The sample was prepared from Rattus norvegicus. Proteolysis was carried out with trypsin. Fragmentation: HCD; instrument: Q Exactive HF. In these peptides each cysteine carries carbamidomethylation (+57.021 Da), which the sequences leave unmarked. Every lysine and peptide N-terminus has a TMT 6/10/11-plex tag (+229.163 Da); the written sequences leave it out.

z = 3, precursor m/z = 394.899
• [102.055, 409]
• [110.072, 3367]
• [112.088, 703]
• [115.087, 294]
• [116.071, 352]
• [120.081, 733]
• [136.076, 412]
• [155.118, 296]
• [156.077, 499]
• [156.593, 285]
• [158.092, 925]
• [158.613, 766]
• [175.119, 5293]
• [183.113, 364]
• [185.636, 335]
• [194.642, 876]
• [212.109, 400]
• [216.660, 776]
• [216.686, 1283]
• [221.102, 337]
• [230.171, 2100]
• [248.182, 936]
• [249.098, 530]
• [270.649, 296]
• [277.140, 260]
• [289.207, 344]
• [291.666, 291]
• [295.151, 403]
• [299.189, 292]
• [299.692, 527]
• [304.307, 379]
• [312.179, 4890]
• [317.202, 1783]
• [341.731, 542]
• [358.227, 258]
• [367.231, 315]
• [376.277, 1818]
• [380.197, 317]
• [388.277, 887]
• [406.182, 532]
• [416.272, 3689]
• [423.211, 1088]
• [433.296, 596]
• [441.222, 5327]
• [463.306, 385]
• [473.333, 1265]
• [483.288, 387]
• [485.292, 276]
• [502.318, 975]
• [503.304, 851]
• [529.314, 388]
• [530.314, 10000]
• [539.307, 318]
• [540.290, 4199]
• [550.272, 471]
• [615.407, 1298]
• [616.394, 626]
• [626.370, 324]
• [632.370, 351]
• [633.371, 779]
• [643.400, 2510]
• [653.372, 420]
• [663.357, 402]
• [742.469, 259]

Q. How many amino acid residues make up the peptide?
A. 8 residues in total.

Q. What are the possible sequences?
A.
1) SVNIVEHR (95%)

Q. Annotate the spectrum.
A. imm(E) at 102.055 | imm(H) at 110.072 | imm(R-NH3) at 112.088 | y2++ at 156.593 | y1-NH3 at 158.092 | y1 at 175.119 | y3-H2O++ at 212.109 | whole tag at 230.171 | y4++ at 270.649 | a1 at 289.207 | y2-NH3 at 295.151 | y2 at 312.179 | b1 at 317.202 | a2 at 388.277 | b2 at 416.272 | y3-H2O at 423.211 | y3 at 441.222 | a3 at 502.318 | b3 at 530.314 | y4 at 540.290 | a4 at 615.407 | b4-NH3 at 626.370 | b4 at 643.400 | y5 at 653.372 | b5 at 742.469

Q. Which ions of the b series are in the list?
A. b1, b2, b3, b4 and b5.

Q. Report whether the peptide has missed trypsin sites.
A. None present.

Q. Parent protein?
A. Transcription elongation factor, mitochondrial (Tefm, Q4KM51), residues 100 to 107 (other genes whose proteins hold it: 1).